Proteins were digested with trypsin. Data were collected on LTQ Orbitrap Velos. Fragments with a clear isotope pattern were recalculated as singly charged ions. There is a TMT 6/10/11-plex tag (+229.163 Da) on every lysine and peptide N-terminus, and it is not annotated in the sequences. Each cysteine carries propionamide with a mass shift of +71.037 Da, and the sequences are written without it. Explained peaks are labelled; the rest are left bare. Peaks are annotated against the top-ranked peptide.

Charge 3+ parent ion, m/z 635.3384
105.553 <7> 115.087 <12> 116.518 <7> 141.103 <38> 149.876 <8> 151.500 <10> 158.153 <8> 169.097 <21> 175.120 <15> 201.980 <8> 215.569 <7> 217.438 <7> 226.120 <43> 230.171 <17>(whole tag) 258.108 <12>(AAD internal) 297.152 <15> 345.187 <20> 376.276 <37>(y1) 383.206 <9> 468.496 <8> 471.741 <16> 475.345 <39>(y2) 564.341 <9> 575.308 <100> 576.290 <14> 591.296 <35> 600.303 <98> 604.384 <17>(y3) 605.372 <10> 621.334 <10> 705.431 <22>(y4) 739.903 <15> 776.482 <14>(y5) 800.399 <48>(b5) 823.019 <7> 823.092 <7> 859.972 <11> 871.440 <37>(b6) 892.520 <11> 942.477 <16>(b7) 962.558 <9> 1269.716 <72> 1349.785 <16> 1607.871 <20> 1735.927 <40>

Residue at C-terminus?
Lysine [K].

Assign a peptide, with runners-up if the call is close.
ESEPQAAADATEVK (confidence 99%)

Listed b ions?
b5, b6 and b7.

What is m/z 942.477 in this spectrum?
The peak at m/z 942.477 belongs to b7, i.e. the first 7 residues (ESEPQAA), charge 1+.